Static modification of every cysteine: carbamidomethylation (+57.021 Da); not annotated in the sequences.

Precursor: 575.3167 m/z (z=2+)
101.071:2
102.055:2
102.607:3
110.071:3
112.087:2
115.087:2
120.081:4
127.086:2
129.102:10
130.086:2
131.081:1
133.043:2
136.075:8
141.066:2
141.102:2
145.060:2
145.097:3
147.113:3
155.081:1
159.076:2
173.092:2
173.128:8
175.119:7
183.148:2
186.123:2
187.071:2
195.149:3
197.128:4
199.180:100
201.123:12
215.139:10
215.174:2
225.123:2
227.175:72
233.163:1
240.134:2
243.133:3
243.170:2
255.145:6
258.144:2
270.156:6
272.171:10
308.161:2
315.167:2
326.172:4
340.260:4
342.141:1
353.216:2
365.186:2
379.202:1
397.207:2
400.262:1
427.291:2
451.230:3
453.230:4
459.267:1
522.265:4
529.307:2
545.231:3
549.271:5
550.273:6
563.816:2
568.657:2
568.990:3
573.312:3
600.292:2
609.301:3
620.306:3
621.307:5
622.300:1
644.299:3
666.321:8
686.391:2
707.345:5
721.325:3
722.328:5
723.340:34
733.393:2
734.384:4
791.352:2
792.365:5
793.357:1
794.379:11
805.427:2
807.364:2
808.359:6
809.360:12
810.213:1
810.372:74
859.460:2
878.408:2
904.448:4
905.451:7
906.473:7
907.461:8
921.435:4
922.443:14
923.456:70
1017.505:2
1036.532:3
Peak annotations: none
Suggested sequence: none found
Observed mass: 1148.619 Da

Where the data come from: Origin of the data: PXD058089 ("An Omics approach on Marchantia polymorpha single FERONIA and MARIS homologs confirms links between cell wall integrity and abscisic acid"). Biological source: Marchantia polymorpha. The sample: run type: fraction series; material: thallus with rhizoids; pooled conditions: Tak-1, Tak-2, Mpfer-1, Mpmri-1; extract: strong cation exchange fractionation; fraction: SCX fraction 8. Digest: trypsin. Recorded with HCD fragmentation (instrument: Q Exactive Plus).